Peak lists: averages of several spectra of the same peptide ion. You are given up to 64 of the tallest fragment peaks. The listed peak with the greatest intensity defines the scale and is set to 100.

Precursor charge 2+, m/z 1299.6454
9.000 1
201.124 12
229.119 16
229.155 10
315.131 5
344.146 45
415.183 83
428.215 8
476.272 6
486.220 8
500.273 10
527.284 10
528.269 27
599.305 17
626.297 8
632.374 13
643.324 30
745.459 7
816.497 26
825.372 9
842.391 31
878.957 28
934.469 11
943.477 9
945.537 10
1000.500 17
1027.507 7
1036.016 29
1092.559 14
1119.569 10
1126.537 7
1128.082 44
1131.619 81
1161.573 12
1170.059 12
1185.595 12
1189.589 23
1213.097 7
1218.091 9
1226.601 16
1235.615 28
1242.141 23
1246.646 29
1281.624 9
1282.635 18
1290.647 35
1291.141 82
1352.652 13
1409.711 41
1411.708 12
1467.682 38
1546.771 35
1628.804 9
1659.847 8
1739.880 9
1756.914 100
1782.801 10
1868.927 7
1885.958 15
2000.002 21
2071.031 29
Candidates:
- DLDAIANEPLHYDWEALRESIK - secure
Modified residues: none
Monoisotopic mass: 2597.2762 Da
Intensity explained: 88%
Stretches of unproven order: none
Fragment matches:
9.000 1 n/a
201.124 12 a2
229.119 16 b2
229.155 10 n/a
315.131 5 internal ANE
344.146 45 b3
415.183 83 b4
428.215 8 internal IANE
476.272 6 y4
486.220 8 n/a
500.273 10 a5
527.284 10 n/a
528.269 27 b5
599.305 17 b6
626.297 8 internal PLHYD
632.374 13 y5
643.324 30 n/a
745.459 7 y6
816.497 26 y7
825.372 9 b8-NH3
842.391 31 b8
878.957 28 y14++
934.469 11 y15-H2O++
943.477 9 y15++
945.537 10 y8
1000.500 17 y16++
1027.507 7 y17-NH3++
1036.016 29 y17++
1092.559 14 y18++
1119.569 10 y19-NH3++
1126.537 7 b19++
1128.082 44 y19++
1131.619 81 y9
1161.573 12 n/a
1170.059 12 b20++
1185.595 12 y20++
1189.589 23 b11
1213.097 7 n/a
1218.091 9 b21-NH3++
1226.601 16 b21++
1235.615 28 n/a
1242.141 23 y21++
1246.646 29 y10
1281.624 9 n/a
1282.635 18 n/a
1290.647 35 prec-H2O++
1291.141 82 prec-NH3++
1352.652 13 b12
1409.711 41 y11
1411.708 12 n/a
1467.682 38 b13
1546.771 35 y12
1628.804 9 n/a
1659.847 8 y13
1739.880 9 y14-NH3
1756.914 100 y14
1782.801 10 b15
1868.927 7 y15-NH3
1885.958 15 y15
2000.002 21 y16
2071.031 29 y17

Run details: In terms of species, the sample is from Escherichia coli. MS2 fragmentation method: HCD.